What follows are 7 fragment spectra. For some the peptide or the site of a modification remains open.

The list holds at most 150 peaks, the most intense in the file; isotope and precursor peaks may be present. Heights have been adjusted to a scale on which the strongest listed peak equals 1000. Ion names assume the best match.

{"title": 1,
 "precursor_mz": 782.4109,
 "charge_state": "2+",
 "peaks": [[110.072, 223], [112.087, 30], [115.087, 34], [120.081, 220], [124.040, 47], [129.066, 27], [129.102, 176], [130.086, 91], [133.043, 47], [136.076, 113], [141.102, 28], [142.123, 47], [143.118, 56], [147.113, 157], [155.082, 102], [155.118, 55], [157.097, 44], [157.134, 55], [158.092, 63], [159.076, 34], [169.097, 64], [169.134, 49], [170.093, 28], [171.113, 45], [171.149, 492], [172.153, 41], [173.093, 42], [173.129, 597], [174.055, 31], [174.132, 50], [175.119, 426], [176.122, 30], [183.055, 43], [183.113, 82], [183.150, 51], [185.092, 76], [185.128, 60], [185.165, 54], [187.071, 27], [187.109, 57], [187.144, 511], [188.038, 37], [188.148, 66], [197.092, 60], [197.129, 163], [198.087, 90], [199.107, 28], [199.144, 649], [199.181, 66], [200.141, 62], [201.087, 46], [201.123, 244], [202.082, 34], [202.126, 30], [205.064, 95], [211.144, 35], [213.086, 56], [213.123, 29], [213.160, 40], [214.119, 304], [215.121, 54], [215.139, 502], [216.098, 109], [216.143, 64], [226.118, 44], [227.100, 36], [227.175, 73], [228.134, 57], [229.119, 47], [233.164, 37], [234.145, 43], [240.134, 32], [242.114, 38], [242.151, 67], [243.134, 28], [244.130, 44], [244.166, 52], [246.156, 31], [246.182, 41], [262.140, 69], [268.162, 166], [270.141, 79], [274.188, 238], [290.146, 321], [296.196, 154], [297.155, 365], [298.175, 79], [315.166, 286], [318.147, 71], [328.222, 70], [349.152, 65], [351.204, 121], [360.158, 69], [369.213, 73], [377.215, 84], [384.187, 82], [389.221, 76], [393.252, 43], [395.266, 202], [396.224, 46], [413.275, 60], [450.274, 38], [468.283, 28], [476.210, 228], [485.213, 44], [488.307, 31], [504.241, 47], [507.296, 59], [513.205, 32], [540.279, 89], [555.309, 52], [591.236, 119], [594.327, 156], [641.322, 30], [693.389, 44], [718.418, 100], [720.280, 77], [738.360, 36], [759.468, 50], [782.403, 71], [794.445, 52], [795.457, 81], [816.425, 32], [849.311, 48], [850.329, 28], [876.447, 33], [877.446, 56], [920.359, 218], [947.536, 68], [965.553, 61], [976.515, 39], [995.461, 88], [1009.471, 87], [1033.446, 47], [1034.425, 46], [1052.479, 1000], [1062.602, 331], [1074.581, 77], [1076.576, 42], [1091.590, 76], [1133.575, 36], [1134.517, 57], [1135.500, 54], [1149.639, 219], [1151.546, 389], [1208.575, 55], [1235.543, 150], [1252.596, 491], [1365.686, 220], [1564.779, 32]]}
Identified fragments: 175.119 [y_1 +R], 377.215 [y_3 +TT], 540.279 [y_4 +Y], 995.461 [y_9], 1052.479 [y_10 +G], 1151.546 [y_11 +V], 1252.596 [y_12 +T], 1365.686 [y_13 +I], 199.144 [b_2 +VV], 413.275 [b_4 +IT], 158.092 [y_1-17], 1134.517 [y_11-17], 395.266 [b_4-18], 171.149 [a_2], 112.087 [imm R-17], 120.081 [imm F], 136.076 [imm Y], 172.153 [a_2 M+1], 176.122 [y_1 M+1]
Ranking:
- VVITVGD[-18.0106]GPGFYTTR | 80%
Measured neutral mass: 1562.807 Da

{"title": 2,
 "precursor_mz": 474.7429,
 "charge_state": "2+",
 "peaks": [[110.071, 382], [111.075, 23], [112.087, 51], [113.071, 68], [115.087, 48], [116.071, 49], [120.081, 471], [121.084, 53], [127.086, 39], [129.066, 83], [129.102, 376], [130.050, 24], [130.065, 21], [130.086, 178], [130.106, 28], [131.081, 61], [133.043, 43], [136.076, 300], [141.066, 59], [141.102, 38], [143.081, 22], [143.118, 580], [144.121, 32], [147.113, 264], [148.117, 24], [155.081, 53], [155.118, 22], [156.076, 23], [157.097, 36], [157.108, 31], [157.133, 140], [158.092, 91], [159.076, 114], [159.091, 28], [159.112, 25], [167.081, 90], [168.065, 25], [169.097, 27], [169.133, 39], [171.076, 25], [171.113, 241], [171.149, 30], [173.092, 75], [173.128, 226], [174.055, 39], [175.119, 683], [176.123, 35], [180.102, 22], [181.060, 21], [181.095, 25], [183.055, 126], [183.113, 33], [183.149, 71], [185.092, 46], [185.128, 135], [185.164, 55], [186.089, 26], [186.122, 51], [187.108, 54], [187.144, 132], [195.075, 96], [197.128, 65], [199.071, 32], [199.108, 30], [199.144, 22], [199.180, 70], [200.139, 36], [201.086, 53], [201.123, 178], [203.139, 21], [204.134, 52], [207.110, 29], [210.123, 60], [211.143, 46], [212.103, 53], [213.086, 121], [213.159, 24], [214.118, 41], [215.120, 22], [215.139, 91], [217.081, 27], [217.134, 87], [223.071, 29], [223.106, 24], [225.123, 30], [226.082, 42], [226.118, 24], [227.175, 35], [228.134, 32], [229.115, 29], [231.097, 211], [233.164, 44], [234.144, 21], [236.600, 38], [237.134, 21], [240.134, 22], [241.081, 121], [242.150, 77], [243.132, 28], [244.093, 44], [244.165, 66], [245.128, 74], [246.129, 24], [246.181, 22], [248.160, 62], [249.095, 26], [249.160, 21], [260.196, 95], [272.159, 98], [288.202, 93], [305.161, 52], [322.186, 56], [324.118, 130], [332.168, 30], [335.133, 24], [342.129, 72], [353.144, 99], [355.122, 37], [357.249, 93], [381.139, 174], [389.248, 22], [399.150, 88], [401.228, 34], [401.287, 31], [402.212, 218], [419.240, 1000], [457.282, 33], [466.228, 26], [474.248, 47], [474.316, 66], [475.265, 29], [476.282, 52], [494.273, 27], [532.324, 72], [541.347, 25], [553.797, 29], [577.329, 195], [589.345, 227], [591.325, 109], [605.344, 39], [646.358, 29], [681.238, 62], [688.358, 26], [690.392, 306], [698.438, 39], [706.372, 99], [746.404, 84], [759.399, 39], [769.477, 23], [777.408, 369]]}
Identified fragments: 175.119 [y_1 +R], 322.186 [y_2 +F], 419.240 [y_3 +P], 532.324 [y_4 +I], 589.345 [y_5 +G], 690.392 [y_6 +T], 157.108 [y_1-18], 158.092 [y_1-17], 305.161 [y_2-17], 401.228 [y_3-18], 402.212 [y_3-17], 241.081 [b_2-18], 342.129 [b_3-18], 399.150 [b_4-18], 231.097 [a_2], 466.228 [precursor-17(2+)], 272.159 [TGI internal], 112.087 [imm R-17], 120.081 [imm F], 121.084 [imm F M+1], 176.123 [y_1 M+1]
Ranking:
- EETGIPFR | 99%
Error: +0.0 ppm
Measured neutral mass: 947.471 Da

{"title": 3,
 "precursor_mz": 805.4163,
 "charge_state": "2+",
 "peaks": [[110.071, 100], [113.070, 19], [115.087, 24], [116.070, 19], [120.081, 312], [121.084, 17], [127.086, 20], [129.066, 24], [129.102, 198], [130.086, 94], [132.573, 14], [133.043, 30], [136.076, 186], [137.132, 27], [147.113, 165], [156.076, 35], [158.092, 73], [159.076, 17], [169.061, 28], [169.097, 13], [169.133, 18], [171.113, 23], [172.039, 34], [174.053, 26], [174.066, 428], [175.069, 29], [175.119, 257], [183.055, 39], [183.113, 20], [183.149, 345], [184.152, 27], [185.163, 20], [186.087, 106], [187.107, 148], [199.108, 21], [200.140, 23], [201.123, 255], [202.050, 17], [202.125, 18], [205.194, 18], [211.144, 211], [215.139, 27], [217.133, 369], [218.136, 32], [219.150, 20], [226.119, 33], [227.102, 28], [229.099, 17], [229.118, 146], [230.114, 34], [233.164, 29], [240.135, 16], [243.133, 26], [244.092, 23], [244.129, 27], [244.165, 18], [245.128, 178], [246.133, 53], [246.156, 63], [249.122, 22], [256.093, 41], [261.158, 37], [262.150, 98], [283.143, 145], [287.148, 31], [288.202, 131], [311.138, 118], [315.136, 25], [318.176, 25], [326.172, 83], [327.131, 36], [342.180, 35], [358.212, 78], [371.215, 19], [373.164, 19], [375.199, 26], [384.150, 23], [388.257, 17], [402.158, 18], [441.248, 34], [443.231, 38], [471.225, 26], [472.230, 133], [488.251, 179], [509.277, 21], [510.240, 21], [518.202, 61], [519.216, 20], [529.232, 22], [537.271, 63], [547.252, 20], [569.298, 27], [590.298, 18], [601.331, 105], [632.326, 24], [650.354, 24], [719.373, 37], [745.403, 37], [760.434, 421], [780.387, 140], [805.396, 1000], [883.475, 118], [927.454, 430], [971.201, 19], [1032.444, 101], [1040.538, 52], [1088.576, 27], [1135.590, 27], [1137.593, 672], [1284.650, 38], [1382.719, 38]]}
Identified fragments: none made
Ranking: unknown
Measured neutral mass: 1608.818 Da

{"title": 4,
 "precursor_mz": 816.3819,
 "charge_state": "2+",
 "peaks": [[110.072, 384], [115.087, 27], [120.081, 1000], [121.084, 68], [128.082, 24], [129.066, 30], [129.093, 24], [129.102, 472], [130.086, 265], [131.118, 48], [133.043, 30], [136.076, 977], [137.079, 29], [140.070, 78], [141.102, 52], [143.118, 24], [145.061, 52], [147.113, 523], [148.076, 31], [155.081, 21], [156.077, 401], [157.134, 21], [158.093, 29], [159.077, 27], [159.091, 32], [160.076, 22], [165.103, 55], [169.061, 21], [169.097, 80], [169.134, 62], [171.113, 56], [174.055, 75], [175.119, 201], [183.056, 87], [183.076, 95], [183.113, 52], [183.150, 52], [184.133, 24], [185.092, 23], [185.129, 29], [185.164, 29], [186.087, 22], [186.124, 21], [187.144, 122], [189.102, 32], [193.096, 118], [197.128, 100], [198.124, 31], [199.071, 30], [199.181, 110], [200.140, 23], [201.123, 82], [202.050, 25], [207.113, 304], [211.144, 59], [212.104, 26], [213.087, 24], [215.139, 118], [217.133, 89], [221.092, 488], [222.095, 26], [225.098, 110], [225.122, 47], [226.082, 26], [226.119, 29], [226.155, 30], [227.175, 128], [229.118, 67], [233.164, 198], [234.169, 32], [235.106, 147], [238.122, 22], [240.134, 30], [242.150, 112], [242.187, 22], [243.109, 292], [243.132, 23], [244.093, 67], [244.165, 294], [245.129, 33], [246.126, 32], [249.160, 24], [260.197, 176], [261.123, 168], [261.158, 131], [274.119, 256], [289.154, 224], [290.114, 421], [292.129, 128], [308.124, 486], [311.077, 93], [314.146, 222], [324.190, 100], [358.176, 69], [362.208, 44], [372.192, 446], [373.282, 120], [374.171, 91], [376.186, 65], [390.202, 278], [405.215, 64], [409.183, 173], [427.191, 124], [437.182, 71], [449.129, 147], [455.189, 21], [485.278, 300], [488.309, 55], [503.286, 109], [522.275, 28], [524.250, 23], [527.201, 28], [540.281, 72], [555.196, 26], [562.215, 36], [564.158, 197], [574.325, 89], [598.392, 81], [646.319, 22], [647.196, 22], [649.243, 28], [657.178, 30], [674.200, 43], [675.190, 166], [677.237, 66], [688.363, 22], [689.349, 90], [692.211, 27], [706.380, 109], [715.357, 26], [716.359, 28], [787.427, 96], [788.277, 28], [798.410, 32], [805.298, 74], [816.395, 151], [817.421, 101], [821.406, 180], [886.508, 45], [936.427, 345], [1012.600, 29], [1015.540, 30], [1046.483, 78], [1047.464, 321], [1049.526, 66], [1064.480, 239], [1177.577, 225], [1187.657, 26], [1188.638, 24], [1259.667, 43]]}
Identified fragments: 147.113 [y_1 +K], 260.197 [y_2 +L], 373.282 [y_3 +L], 488.309 [y_4 +D], 706.380 [y_5 +W[+31.9898]], 821.406 [y_6 +D], 936.427 [y_7 +D], 1064.480 [y_8 +Q], 1177.577 [y_9 +L], 221.092 [b_2 +YG], 308.124 [b_3 +S], 455.189 [b_4 +F], 129.102 [y_1-18], 130.086 [y_1-17], 242.187 [y_2-18], 688.363 [y_5-18], 689.349 [y_5-17], 1046.483 [y_8-18], 1047.464 [y_8-17], 290.114 [b_3-18], 437.182 [b_4-18], 193.096 [a_2], 145.061 [GS internal], 199.181 [LL-28 internal], 201.123 [DL-28 internal], 207.113 [SF-28 internal], 227.175 [LL internal], 229.118 [DL internal], 233.164 [FL-28 internal], 235.106 [SF internal], 242.150 [LQ internal], 244.093 [QD internal], 261.158 [FL internal], 274.119 [GSF-18 internal], 292.129 [GSF internal], 405.215 [GSFL internal], 449.129 [DDW[+31.9898] internal], 562.215 [DW[+31.9898]DL internal], 564.158 [DDW[+31.9898]D internal], 120.081 [imm F], 136.076 [imm Y], 159.091 [imm W], 121.084 [imm F M+1], 137.079 [imm Y M+1], 222.095 [b_2 M+1], 234.169 [FL-28 internal M+1]
Ranking:
- YGSFLQDDW[+31.9898]DLLK | 90%
Error: -1.4 ppm
Measured neutral mass: 1630.749 Da

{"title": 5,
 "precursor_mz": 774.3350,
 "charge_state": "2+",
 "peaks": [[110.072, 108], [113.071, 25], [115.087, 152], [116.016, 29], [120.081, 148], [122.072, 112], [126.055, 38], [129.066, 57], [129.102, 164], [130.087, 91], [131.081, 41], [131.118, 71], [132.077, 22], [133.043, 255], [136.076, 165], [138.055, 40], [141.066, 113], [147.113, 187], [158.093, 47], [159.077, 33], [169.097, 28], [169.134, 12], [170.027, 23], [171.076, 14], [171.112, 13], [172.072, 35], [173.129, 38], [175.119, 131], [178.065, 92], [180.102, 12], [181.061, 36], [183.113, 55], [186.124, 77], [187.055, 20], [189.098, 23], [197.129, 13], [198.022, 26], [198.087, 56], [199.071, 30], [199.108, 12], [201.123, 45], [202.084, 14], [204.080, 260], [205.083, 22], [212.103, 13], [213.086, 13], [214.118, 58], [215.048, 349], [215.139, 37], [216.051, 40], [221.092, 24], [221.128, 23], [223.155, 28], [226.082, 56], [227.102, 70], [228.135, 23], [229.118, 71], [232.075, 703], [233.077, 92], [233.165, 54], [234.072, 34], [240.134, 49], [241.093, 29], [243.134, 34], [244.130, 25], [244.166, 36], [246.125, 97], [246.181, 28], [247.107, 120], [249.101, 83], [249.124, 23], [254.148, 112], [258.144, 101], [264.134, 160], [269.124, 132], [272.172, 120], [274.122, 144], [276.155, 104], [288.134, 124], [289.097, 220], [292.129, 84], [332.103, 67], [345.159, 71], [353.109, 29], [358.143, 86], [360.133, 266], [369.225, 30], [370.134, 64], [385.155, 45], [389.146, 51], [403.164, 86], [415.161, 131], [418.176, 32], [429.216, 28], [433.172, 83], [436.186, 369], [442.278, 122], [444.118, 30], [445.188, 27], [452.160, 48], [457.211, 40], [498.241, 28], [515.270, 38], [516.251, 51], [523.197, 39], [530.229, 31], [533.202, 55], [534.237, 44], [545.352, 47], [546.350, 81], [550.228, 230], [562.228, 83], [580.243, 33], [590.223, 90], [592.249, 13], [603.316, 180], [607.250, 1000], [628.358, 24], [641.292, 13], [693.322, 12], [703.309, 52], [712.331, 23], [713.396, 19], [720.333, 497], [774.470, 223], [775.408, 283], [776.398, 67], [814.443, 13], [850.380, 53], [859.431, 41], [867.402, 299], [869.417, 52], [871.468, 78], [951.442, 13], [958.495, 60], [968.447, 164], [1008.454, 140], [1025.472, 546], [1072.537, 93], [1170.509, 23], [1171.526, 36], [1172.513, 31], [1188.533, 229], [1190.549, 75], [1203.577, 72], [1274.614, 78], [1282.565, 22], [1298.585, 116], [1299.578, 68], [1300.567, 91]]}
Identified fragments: 147.113 [y_1 +K], 276.155 [y_2 +E], 436.186 [y_3 +C[+57.0215]], 550.228 [y_4 +N], 607.250 [y_5 +G], 720.333 [y_6 +I], 867.402 [y_7 +F], 968.447 [y_8 +T], 1025.472 [y_9 +G], 1188.533 [y_10 +Y], 232.075 [b_2 +AC[+57.0215]], 360.133 [b_3 +Q], 523.197 [b_4 +Y], 129.102 [y_1-18], 130.087 [y_1-17], 258.144 [y_2-18], 418.176 [y_3-18], 533.202 [y_4-17], 590.223 [y_5-17], 703.309 [y_6-17], 850.380 [y_7-17], 1008.454 [y_9-17], 1298.585 [y_11-18], 204.080 [a_2], 131.081 [GT-28 internal], 141.066 [GT-18 internal], 159.077 [GT internal], 171.112 [IG internal], 172.072 [GN internal], 221.092 [YG internal], 221.128 [TF-28 internal], 249.124 [TF internal], 264.134 [QY-28 internal], 289.097 [C[+57.0215]Q internal], 292.129 [QY internal], 332.103 [GNC[+57.0215] internal], 445.188 [IGNC[+57.0215] internal], 452.160 [C[+57.0215]QY internal], 120.081 [imm F], 133.043 [imm C(cam)], 136.076 [imm Y], 205.083 [a_2 M+1], 233.077 [b_2 M+1], 1299.578 [y_11-18 M+1]
Ranking:
- AC[+57.0215]QYGTFIGNC[+57.0215]EK | 99%
Error: +0.6 ppm
Measured neutral mass: 1546.655 Da

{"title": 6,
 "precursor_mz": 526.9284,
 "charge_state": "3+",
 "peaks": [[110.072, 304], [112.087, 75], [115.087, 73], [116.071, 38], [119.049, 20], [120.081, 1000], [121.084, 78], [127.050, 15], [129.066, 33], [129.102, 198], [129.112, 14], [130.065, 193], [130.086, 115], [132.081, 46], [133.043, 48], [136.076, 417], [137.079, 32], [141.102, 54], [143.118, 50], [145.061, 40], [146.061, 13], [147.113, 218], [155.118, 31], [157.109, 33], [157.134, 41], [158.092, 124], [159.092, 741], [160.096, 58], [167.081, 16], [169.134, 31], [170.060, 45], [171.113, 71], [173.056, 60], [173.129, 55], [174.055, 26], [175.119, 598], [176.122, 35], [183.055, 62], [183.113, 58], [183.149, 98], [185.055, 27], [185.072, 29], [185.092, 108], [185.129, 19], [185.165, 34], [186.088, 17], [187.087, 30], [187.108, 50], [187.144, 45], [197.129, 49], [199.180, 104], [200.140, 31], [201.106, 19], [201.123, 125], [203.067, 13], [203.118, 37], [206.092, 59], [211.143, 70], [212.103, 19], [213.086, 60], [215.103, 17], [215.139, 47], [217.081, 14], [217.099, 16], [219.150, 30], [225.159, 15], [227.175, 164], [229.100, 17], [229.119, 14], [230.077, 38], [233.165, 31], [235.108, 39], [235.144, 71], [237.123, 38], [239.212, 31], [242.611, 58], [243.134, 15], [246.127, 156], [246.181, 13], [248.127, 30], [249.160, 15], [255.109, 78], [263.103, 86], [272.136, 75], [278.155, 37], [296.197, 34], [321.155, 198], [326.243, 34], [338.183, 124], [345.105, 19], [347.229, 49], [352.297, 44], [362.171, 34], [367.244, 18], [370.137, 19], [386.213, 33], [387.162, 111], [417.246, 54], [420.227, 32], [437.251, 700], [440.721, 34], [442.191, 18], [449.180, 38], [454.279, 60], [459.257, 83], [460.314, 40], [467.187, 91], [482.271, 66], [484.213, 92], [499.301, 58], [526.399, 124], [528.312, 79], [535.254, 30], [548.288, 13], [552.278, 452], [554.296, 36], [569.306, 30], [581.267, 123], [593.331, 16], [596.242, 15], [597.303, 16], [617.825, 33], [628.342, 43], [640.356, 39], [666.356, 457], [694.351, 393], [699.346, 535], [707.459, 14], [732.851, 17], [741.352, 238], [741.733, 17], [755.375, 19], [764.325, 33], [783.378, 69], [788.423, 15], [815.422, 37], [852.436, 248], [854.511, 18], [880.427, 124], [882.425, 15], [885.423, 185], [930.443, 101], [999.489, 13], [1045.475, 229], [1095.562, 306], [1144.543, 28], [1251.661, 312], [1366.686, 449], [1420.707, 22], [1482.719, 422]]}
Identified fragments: 175.119 [y_1 +R], 338.183 [y_2 +Y], 437.251 [y_3 +V], 552.278 [y_4 +D], 699.346 [y_5 +F], 885.423 [y_6 +W], 1095.562 [y_8 +PL], 548.288 [y_8(2+)], 1251.661 [y_9 +R], 1366.686 [y_10 +D], 213.086 [b_2 +PD], 484.213 [b_4 +DR], 242.611 [b_4(2+)], 581.267 [b_5 +P], 694.351 [b_6 +L], 880.427 [b_7 +W], 440.721 [b_7(2+)], 157.109 [y_1-18], 158.092 [y_1-17], 321.155 [y_2-17], 420.227 [y_3-17], 535.254 [y_4-17], 617.825 [y_9-17(2+)], 732.851 [y_11-17(2+)], 467.187 [b_4-17], 185.092 [a_2], 666.356 [a_6], 852.436 [a_7], 183.149 [PL-28 internal], 187.108 [DV-28 internal], 211.143 [PL internal], 215.103 [DV internal], 235.108 [FD-28 internal], 263.103 [FD internal], 272.136 [DR internal], 362.171 [FDV internal], 367.244 [RPL internal], 387.162 [DDR internal], 449.180 [WFD internal], 482.271 [DRPL internal], 112.087 [imm R-17], 120.081 [imm F], 129.112 [imm R], 136.076 [imm Y], 159.092 [imm W], 121.084 [imm F M+1], 137.079 [imm Y M+1], 160.096 [imm W M+1], 176.122 [y_1 M+1]
Ranking:
- PDDRPLWFDVYR | 99%
Error: +0.4 ppm
Measured neutral mass: 1577.763 Da

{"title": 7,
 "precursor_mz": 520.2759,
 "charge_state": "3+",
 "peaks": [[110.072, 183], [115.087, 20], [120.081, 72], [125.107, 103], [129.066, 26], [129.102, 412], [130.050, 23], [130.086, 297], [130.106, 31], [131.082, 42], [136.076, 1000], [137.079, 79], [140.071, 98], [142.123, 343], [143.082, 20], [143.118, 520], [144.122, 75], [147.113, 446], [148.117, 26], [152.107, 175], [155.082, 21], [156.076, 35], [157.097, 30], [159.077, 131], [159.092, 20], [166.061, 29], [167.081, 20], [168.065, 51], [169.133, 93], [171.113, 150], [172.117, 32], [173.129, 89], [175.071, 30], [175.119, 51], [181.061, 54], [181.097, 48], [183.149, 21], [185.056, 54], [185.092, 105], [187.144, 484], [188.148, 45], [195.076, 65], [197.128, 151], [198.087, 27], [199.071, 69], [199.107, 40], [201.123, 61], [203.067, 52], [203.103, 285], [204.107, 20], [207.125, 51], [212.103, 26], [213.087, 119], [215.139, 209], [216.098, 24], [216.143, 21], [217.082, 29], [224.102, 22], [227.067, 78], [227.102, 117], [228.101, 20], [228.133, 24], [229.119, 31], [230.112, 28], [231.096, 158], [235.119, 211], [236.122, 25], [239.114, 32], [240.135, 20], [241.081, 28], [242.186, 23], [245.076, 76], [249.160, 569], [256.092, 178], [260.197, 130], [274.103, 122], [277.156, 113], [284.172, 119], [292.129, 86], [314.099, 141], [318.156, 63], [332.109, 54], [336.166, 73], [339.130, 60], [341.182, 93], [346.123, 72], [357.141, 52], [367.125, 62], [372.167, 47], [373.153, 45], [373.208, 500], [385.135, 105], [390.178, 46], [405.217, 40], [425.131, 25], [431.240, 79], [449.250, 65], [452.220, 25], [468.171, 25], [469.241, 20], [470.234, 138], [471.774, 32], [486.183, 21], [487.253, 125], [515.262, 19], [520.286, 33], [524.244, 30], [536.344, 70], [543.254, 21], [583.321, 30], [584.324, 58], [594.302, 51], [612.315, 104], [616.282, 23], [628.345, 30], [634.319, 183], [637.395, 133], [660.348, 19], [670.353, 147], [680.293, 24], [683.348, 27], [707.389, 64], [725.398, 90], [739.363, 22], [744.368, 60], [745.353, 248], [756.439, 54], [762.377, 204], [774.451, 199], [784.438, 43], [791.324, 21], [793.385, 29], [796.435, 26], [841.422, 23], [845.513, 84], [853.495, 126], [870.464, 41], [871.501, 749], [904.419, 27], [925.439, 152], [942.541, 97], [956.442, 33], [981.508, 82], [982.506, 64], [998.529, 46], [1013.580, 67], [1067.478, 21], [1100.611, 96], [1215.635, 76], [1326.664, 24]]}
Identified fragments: 147.113 [y_1 +K], 260.197 [y_2 +L], 536.344 [y_4 +IY], 637.395 [y_5 +T], 774.451 [y_6 +H], 871.501 [y_7 +P], 942.541 [y_8 +A], 471.774 [y_8(2+)], 1013.580 [y_9 +A], 1100.611 [y_10 +S], 1215.635 [y_11 +D], 215.139 [b_2 +LT], 129.102 [y_1-18], 130.086 [y_1-17], 242.186 [y_2-18], 756.439 [y_6-18], 853.495 [y_7-18], 1326.664 [y_12-18], 197.128 [b_2-18], 904.419 [b_9-18], 187.144 [a_2], 212.103 [SAA-18 internal], 230.112 [SAA internal], 240.135 [AAP internal], 256.092 [DSA-18 internal], 274.103 [DSA internal], 314.099 [EDS-18 internal], 318.156 [PHT-18 internal], 332.109 [EDS internal], 336.166 [PHT internal], 346.123 [TED internal], 449.250 [PHTI internal], 515.262 [HTIY internal], 612.315 [PHTIY internal], 725.398 [PHTIYL internal], 110.072 [imm H], 136.076 [imm Y], 130.106 [y_1-18 M+1], 137.079 [imm Y M+1], 148.117 [y_1 M+1], 188.148 [a_2 M+1], 216.143 [b_2 M+1]
Ranking:
- LTEDSAAPHTIYLK | 75%
Measured neutral mass: 1557.806 Da

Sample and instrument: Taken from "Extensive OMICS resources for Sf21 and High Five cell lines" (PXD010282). Organisms in this study: Spodoptera frugiperda and Trichoplusia ni. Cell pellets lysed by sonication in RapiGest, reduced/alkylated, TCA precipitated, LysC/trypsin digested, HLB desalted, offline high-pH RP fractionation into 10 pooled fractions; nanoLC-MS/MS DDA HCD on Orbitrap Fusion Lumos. The peptides come from proteins digested with trypsin. Fragment m/z values are singly charged equivalents where a charge could be assigned, and as recorded otherwise.